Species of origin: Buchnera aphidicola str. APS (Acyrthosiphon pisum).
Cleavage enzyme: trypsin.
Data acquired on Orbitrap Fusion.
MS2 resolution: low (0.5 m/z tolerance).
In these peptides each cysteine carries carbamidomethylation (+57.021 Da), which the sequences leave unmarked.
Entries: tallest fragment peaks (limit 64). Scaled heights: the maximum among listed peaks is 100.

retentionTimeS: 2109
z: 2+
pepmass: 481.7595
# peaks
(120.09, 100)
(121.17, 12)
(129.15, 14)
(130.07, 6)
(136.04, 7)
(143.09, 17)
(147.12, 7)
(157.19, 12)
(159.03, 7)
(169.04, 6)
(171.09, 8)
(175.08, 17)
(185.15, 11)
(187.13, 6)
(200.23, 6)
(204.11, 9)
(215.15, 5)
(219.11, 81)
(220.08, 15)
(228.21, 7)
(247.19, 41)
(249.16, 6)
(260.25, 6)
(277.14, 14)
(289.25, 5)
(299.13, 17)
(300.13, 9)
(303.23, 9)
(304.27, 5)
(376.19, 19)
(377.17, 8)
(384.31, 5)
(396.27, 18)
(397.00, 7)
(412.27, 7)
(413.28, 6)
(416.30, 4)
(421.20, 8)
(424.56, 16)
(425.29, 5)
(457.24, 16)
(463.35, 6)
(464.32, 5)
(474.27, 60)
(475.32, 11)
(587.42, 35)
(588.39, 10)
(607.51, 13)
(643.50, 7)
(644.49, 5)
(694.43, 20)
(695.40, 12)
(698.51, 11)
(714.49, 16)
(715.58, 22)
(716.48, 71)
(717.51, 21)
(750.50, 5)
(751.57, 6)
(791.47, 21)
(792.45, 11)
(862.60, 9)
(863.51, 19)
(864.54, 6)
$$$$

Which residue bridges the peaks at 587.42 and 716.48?
Between the peaks lies a gap of 129.06, matching glutamate (E), for which the residue mass is 129.04.

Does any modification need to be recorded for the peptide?
No modification to report.

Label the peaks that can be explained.
120.09 imm. F
219.11 a2
716.48 y6
474.27 y4
247.19 b2
587.42 y5
717.51 y6 iso1
863.51 y7
376.19 b3
175.08 y1
457.24 y4-NH3
157.19 y1-H2O
475.32 y4 iso1
588.39 y5 iso1
864.54 y7 iso1
289.25 y2-NH3

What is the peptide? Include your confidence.
VFELPAMR
ID confidence: 99%

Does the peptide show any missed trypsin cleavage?
Count: 0.

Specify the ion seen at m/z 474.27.
m/z 474.27 represents y4, namely the last 4 residues (PAMR), charge 1+.

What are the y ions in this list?
y1, y4, y5, y6 and y7.

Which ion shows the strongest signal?
The signal at m/z 120.09 corresponds to imm. F, namely the immonium ion of phenylalanine.